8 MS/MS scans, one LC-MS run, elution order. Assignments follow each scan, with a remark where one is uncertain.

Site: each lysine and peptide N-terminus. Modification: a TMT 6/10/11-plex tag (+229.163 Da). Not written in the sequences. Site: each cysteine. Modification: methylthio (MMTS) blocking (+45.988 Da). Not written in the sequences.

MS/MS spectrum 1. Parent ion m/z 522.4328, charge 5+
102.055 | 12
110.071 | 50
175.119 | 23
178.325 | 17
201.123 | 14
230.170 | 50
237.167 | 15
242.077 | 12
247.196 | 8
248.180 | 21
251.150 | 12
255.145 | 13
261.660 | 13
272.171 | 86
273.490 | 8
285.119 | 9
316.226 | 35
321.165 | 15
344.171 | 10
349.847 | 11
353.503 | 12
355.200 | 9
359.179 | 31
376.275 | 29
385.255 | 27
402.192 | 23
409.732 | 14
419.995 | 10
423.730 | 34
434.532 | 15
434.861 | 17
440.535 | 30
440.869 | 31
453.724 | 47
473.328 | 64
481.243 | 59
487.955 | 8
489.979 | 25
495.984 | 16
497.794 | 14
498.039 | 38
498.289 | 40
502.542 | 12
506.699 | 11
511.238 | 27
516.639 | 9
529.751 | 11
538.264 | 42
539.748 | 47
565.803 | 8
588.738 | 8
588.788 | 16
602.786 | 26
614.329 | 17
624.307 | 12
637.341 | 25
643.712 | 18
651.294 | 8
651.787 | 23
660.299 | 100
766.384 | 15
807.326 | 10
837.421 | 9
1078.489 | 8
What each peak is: y1 +R at 175.119; y2 +P at 272.171; y3 +L at 385.255; y4^2 +H at 261.660; y5 +N(deam) at 637.341; y6 +E at 766.384; y7 +A at 837.421; y10^2 +GDS(ph) at 588.738; b4^2 at 355.200; b5^2 +H at 423.730; b6^2 +D at 481.243; b6^3 at 321.165; b7^2 +N at 538.264; b7^3 at 359.179; b8^2 +E at 602.786; b8^3 at 402.192; b9^2 +D at 660.299; b9^3 at 440.535; y2-17 at 255.145; y8-98^2 at 453.724; y9-98^2 at 511.238; y10-98 at 1078.489; y10-98^2 at 539.748; b7-17^2 at 529.751; b9-18^2 at 651.294; b9-17^2 at 651.787; HL internal at 251.150; imm(E) at 102.055; imm(H) at 110.071; cleaved tag at 230.170; b9^3+i at 440.869
ID: GHREHDNEDLGDS(ph)AEN(deam)HLPR - 90%
Formula: C100[13C]4H160N34[15N]O42P | Calculated monoisotopic mass: 2607.1302 Da | Precursor mass error: -1.0 ppm | Bond coverage: 14 of 19 | Order taken from the database: G1-E4, G11-S13

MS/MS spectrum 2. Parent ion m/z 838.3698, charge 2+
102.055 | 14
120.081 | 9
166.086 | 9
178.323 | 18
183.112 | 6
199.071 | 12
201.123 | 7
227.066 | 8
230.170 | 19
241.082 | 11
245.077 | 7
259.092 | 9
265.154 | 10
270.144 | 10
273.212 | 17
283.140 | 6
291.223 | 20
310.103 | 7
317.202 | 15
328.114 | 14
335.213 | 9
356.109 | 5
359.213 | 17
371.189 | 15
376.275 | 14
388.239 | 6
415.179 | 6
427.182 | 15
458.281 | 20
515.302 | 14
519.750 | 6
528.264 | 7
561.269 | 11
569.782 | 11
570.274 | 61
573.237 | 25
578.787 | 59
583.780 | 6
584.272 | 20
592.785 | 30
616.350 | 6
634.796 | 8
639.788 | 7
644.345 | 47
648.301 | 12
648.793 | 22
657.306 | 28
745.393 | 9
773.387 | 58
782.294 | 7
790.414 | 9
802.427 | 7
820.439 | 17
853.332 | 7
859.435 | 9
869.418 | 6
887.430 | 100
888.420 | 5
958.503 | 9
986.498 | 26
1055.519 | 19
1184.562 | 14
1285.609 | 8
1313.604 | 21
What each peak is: y1 +F at 166.086; y2 +V at 265.154; b1 +E at 359.213; b2 +V at 458.281; b3 +G at 515.302; b4 +E at 644.345; b5 +E at 773.387; b6 +N at 887.430; b7 +V at 986.498; b6-18 at 869.418; b8-98 at 1055.519; b9-98 at 1184.562; b10-98 at 1313.604; a4 at 616.350; a5 at 745.393; a6 at 859.435; a7 at 958.503; VGEE internal at 415.179; imm(E) at 102.055; imm(F) at 120.081; cleaved tag at 230.170
ID: EVGEENVS(ph)EEVF - 99%
Formula: C66[13C]4H108N14[15N]O30P | Calculated monoisotopic mass: 1674.7229 Da | Precursor mass error: +1.3 ppm | Bond coverage: 9 of 11 | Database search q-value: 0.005 | Order taken from the database: S8-E10

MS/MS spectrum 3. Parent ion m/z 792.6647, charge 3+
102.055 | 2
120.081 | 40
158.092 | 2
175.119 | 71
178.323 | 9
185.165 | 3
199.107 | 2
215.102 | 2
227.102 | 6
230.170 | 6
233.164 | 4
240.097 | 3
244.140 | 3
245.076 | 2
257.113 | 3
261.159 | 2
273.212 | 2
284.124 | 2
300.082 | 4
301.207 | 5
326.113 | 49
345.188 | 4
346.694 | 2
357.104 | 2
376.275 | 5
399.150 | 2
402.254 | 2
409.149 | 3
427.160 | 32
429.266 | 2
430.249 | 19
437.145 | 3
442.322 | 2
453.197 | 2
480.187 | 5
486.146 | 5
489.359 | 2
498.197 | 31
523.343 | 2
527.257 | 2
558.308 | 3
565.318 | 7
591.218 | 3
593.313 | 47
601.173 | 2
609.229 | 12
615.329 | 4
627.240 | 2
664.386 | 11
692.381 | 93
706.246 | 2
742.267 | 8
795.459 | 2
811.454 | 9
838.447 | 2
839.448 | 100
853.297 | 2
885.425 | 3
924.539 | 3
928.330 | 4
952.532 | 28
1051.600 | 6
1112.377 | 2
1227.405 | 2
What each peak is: y1 +R at 175.119; b1 +A at 301.207; b2 +E at 430.249; b3 +Y at 593.313; b4 +V at 692.381; b5 +F at 839.448; b6 +I at 952.532; b7 +V at 1051.600; y1-17 at 158.092; a1 at 273.212; a2 at 402.254; a3 at 565.318; a4 at 664.386; a5 at 811.454; a6 at 924.539; VD internal at 215.102; FI-28 internal at 233.164; ED internal at 245.076; FI internal at 261.159; imm(E) at 102.055; imm(F) at 120.081; cleaved tag at 230.170
ID: AEYVFIVDS(ph)DGEDEATCR via the M+2 peak - 55% / AEYVFIVDSDGEDEAT(ph)CR via the M+2 peak - 30%
The fragments leave the site open.

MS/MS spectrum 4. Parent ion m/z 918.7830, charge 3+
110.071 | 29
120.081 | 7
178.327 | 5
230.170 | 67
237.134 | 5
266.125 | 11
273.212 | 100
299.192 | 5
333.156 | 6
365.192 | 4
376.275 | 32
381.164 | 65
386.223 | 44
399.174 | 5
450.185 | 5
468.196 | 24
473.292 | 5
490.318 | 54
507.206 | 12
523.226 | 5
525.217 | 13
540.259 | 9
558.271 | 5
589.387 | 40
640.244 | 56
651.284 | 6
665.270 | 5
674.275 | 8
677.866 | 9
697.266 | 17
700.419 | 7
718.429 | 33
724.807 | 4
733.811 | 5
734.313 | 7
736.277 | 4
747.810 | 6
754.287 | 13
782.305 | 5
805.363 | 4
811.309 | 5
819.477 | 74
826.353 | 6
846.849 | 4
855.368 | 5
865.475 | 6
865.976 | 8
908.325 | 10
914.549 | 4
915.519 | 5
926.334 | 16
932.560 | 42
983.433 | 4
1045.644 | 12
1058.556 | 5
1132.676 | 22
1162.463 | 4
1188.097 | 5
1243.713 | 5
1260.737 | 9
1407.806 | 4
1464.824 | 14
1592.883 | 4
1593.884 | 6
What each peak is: y1 +K at 376.275; y2 +N at 490.318; y3 +V at 589.387; y4 +E at 718.429; y5 +T at 819.477; y6 +L at 932.560; y7 +L at 1045.644; y8 +S at 1132.676; y9 +Q at 1260.737; y10 +F at 1407.806; y11 +G at 1464.824; y12 +Q at 1592.883; y13^2 +H at 865.475; y2-17 at 473.292; y4-18 at 700.419; y6-18 at 914.549; y9-17 at 1243.713; VH internal at 237.134; HQ internal at 266.125; QGF internal at 333.156; VHQ internal at 365.192; imm(H) at 110.071; imm(F) at 120.081; cleaved tag at 230.170; y13^2+i at 865.976; y12+i at 1593.884
ID: CSGN(deam)GGGDVHQGFQSLLTEVNK via the M+2 peak - 80% / CSGNGGGDVHQGFQSLLTEVNK via the M+3 peak - 5%
The 1 Da shift has two readings: isotope or deamidation.

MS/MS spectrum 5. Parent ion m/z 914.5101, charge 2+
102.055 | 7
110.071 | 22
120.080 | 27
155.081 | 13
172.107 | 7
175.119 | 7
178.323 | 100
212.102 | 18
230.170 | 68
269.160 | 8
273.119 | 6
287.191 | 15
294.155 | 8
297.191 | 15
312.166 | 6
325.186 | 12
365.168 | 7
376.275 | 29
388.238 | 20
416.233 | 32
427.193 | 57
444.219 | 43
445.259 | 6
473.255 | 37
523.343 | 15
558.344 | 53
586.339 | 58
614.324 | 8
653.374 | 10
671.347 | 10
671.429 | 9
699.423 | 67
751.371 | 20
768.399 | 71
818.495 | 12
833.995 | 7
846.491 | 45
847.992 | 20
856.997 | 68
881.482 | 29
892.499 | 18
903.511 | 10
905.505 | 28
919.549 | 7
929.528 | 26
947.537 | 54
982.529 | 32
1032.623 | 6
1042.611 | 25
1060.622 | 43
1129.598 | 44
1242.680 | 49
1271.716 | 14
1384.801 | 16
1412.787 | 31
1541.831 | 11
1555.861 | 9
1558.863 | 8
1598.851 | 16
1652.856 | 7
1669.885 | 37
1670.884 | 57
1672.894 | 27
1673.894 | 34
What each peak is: y4 at 444.219; y6 +GI at 614.324; y7 +G at 671.347; y8 +P at 768.399; y9 +L at 881.482; y10 +T at 982.529; y11 +F at 1129.598; y12 +L at 1242.680; y14 +GI at 1412.787; y15 +E at 1541.831; b1 +G at 287.191; b2 +E at 416.233; b3 +G at 473.255; b4 +I at 586.339; b5 +L at 699.423; b6 +F at 846.491; b7 +T at 947.537; b8 +L at 1060.622; b11 +PGG at 1271.716; b12 +I at 1384.801; b15^2 +PGR at 847.992; y2-17 at 273.119; y4-17 at 427.193; y8-17 at 751.371; b7-18 at 929.528; b8-18 at 1042.611; a2 at 388.238; a3 at 445.259; a4 at 558.344; a5 at 671.429; a6 at 818.495; a7 at 919.549; a8 at 1032.623; parent-18^2 at 905.505; PG internal at 155.081; PGG internal at 212.102; LPGG internal at 325.186; imm(E) at 102.055; imm(F) at 120.080; cleaved tag at 230.170
ID: GEGILFTLPGGIPGRD - 99%
Formula: C80[13C]4H135N20[15N]O24 | Calculated monoisotopic mass: 1827.0093 Da | Precursor mass error: -2.0 ppm | Bond coverage: 13 of 15 | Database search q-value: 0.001 | Order taken from the database: P13-R15

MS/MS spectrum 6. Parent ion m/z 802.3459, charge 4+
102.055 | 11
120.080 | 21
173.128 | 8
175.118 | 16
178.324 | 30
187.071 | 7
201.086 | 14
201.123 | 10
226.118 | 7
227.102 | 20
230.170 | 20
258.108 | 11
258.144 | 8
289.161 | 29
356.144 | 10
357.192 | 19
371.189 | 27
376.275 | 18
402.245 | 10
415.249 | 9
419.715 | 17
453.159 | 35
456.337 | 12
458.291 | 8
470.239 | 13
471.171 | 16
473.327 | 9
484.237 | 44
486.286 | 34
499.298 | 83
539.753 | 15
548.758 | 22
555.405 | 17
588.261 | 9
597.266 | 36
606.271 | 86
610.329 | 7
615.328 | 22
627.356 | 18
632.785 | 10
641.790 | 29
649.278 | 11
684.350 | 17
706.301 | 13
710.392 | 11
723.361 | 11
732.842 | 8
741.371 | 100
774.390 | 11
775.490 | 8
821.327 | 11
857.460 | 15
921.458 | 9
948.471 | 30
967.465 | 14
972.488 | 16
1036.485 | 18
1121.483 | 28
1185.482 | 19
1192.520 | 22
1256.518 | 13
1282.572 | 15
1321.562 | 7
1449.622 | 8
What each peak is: y1 +R at 175.118; y3 +GG at 289.161; y4 +L at 402.245; y5 +P at 499.298; y6 +Q at 627.356; y7 +M(ox) at 774.390; y8 +F at 921.458; y9 +N(deam) at 1036.485; y10 +C at 1185.482; y11 +A at 1256.518; b3 +AGG at 415.249; b4 +A at 486.286; b5 +E at 615.328; y6-17 at 610.329; y7-64 at 710.392; y8-64 at 857.460; y9-64 at 972.488; y10-64 at 1121.483; y11-64 at 1192.520; y12-64 at 1321.562; y14-64 at 1449.622; b6-98 at 684.350; b7-98 at 741.371; b9-98 at 967.465; b12-98 at 1282.572; a4 at 458.291; GAE internal at 258.108; SLG internal at 258.144; PEE internal at 356.144; LGAE internal at 371.189; PEED internal at 471.171; imm(E) at 102.055; imm(F) at 120.080; cleaved tag at 230.170
ID: AGGAES(ph)GPEEDALSLGAEACN(deam)FM(ox)QPLGGR - 90%
Formula: C126[13C]4H206N34[15N]O51PS3 | Calculated monoisotopic mass: 3205.3606 Da | Precursor mass error: -1.9 ppm | Bond coverage: 13 of 28 | Order taken from the database: A1-G3, S6-E18

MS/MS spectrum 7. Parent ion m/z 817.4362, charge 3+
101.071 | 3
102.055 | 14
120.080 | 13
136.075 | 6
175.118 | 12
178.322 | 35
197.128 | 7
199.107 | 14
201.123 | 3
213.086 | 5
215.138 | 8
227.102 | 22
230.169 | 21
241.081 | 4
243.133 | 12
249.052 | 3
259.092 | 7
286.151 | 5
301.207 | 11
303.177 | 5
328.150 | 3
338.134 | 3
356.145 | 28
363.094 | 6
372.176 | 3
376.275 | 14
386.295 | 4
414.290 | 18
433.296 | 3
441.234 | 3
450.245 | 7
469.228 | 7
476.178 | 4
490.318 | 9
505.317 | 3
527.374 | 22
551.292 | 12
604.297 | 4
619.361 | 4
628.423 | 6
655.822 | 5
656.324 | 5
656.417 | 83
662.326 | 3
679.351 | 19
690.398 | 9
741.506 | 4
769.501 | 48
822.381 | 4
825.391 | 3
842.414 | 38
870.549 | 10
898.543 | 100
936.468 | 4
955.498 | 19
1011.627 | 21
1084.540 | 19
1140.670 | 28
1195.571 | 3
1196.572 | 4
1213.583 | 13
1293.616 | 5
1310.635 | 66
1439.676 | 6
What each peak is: y1 +R at 175.118; y2 +Q at 303.177; y3 +F at 450.245; y4 +T at 551.292; y5 +Q at 679.351; y6 +Y at 842.414; y7 +L at 955.498; y8 +E at 1084.540; y9 +E at 1213.583; y10 +P at 1310.635; y10^2 at 655.822; y11 +E at 1439.676; b1 +A at 301.207; b2 +L at 414.290; b3 +L at 527.374; b4 +E at 656.417; b5 +L at 769.501; b6 +Q(deam) at 898.543; b7 +L at 1011.627; b8 +E at 1140.670; y2-17 at 286.151; y5-17 at 662.326; y6-17 at 825.391; y9-18 at 1195.571; y10-17 at 1293.616; a2 at 386.295; a4 at 628.423; a5 at 741.506; a6 at 870.549; EP-28 internal at 199.107; LE-28 internal at 215.138; EP internal at 227.102; EE-18 internal at 241.081; LE internal at 243.133; EE internal at 259.092; EPE-18 internal at 338.134; EPE internal at 356.145; ELQ(deam) internal at 372.176; Q(deam)LEP internal at 469.228; imm(Q) at 101.071; imm(E) at 102.055; imm(F) at 120.080; imm(Y) at 136.075; cleaved tag at 230.169; y10^2+i at 656.324; y9-18+i at 1196.572
ID: ALLELQ(deam)LEPEELYQTFQR - 50% / ALLELQ(deam)LEPEEIYQTFQR - 50%
Leucine and isoleucine cannot be told apart here.

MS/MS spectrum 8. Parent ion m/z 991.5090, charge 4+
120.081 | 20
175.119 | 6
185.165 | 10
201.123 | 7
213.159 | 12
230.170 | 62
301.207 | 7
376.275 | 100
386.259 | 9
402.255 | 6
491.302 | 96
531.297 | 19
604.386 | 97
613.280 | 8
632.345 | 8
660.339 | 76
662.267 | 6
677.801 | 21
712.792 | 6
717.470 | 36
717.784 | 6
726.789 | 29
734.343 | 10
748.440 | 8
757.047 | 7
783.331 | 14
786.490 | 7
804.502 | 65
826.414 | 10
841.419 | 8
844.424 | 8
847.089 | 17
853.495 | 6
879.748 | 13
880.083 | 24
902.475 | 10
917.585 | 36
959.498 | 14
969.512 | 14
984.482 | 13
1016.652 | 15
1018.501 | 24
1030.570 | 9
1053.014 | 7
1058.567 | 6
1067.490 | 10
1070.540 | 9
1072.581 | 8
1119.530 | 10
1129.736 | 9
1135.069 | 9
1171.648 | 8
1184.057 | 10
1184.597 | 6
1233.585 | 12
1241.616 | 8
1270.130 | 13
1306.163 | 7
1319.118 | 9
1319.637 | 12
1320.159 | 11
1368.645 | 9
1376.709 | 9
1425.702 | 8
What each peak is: y1 +K at 376.275; y2 +D at 491.302; y3 +L at 604.386; y4 +L at 717.470; y5 +S at 804.502; y6 +L at 917.585; y7 +V at 1016.652; y8 +L at 1129.736; b1 +A at 301.207; b2 +T at 402.255; b3 +E at 531.297; b4 +E at 660.339; b6 +PS at 844.424; b15^2 at 1067.490; y5-18 at 786.490; b6-18 at 826.414; b8-98 at 984.482; b15-98^2 at 1018.501; b17-98^2 at 1119.530; b21-98^2 at 1319.118; b22-98^2 at 1368.645; a4 at 632.345; VL-28 internal at 185.165; LS internal at 201.123; VL internal at 213.159; cleaved tag at 230.170
ID: ATEEPSGT(ph)GS(ph)DELIKSDQVN(deam)GVLVLSLLDK - 55% / ATEEPSGT(ph)GS(ph)DELIKSDQ(deam)VNGVLVLSLLDK - 30%

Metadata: The sample under study is from Mus musculus. Experimental condition: strain: C57BL/6J; material: quadriceps muscle; extract: TiO2 phosphopeptide enrichment (acetyl-lysine flow-through); sex: female; mixed groups: young, aged, aged + Corylin, pooled reference. The protease here was trypsin. Mass spectrometer: Orbitrap Fusion Lumos.